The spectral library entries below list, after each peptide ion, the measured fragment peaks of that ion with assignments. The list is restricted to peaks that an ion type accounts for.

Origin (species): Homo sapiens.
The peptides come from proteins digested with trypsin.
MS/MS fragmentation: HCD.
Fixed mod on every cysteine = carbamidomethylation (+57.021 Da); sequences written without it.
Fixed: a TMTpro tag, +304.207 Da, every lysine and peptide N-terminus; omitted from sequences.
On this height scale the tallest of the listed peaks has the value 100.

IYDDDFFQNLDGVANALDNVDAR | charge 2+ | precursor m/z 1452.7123
<pre>
Peak: 120.081, Intensity: 4 immonium F
Peak: 158.092, Intensity: 5 y1-NH3
Peak: 175.119, Intensity: 19 y1
Peak: 229.129, Intensity: 7 y2-NH3
Peak: 246.156, Intensity: 100 y2
Peak: 305.215, Intensity: 27 tag ion
Peak: 344.157, Intensity: 6 y3-NH3
Peak: 390.304, Intensity: 28 a1
Peak: 418.299, Intensity: 47 b1
Peak: 557.267, Intensity: 8 y5-NH3
Peak: 574.295, Intensity: 64 y5
Peak: 581.362, Intensity: 9 b2
Peak: 672.293, Intensity: 5 y6-NH3
Peak: 689.322, Intensity: 12 y6
Peak: 696.390, Intensity: 14 b3
Peak: 802.409, Intensity: 4 y7
Peak: 811.417, Intensity: 20 b4
Peak: 873.442, Intensity: 7 y8
Peak: 926.444, Intensity: 40 b5
Peak: 1045.515, Intensity: 9 a6
Peak: 1058.526, Intensity: 13 y10
Peak: 1073.512, Intensity: 15 b6
Peak: 1192.591, Intensity: 6 a7
Peak: 1214.614, Intensity: 53 y12
Peak: 1215.617, Intensity: 69 y12 isotope
Peak: 1220.584, Intensity: 10 b7
Peak: 1329.644, Intensity: 12 y13
Peak: 1442.725, Intensity: 4 y14
Peak: 1443.727, Intensity: 6 y14 isotope
</pre>
Chance of being right: 99%

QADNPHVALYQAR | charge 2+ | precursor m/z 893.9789
<pre>
Peak: 175.119, Intensity: 29 y1
Peak: 207.124, Intensity: 6 int(PH-CO)
Peak: 235.119, Intensity: 12 int(PH)
Peak: 246.156, Intensity: 7 y2
Peak: 305.215, Intensity: 25 tag ion
Peak: 405.279, Intensity: 14 a1
Peak: 433.273, Intensity: 36 b1
Peak: 484.250, Intensity: 16 b6 2+
Peak: 533.785, Intensity: 9 b7 2+
Peak: 569.303, Intensity: 10 b8 2+
Peak: 619.338, Intensity: 32 b3
Peak: 650.363, Intensity: 14 y5
Peak: 721.400, Intensity: 31 y6
Peak: 733.381, Intensity: 34 b4
Peak: 820.468, Intensity: 16 y7
Peak: 957.528, Intensity: 7 y8
Peak: 967.492, Intensity: 14 b6
Peak: 1037.554, Intensity: 13 y9-NH3
Peak: 1054.581, Intensity: 53 y9
Peak: 1066.564, Intensity: 7 b7
Peak: 1151.600, Intensity: 15 y10-NH3
Peak: 1168.623, Intensity: 100 y10
Peak: 1283.652, Intensity: 8 y11
Peak: 1354.688, Intensity: 16 y12
</pre>
Chance of being right: 99%